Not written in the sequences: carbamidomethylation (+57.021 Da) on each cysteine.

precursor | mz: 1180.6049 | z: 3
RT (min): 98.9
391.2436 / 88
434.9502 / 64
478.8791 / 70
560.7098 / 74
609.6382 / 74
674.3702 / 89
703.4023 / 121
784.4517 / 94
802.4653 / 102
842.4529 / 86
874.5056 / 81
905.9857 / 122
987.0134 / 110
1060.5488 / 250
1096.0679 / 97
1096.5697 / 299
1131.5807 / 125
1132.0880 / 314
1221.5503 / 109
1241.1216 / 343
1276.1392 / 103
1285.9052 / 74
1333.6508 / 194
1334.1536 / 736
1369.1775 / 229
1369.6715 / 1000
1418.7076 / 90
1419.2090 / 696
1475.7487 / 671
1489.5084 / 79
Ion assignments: 703.4023 b6; 784.4517 b7-H2O; 802.4653 b7; 987.0134 y18^2; 1060.5488 y19^2; 1096.0679 y20^2; 1096.5697 y20^2 13C; 1131.5807 y21^2; 1132.0880 y21^2 13C; 1276.1392 y24^2; 1333.6508 y25^2; 1334.1536 y25^2 13C; 1369.1775 y26^2; 1369.6715 y26^2 13C; 1418.7076 y27^2; 1419.2090 y27^2 13C
First choice: FVETLLVADASMAAFYGADLQNHILTLMSVAAR picked at isotope +1
Assignment confidence: 0.90
PTMs: none | Theoretical neutral mass: 3537.8000 Da | Cleavages seen: 8 of 32 | From protein: A disintegrin and metalloproteinase with thrombospondin motifs 8 (ADAMTS8, Q9UP79) | Species: Homo sapiens | Measured neutral mass: 3538.793 Da (M+1 peak)

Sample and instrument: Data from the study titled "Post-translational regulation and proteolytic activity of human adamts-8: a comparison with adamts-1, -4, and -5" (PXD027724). In terms of species, the sample is from Homo sapiens. Conditions of this sample: material: recombinant osteopontin in vitro digest; treatment: ADAMTS8 digestion. For digestion, trypsin was used. The instrument was Orbitrap Fusion Lumos, and the fragmentation method was CID.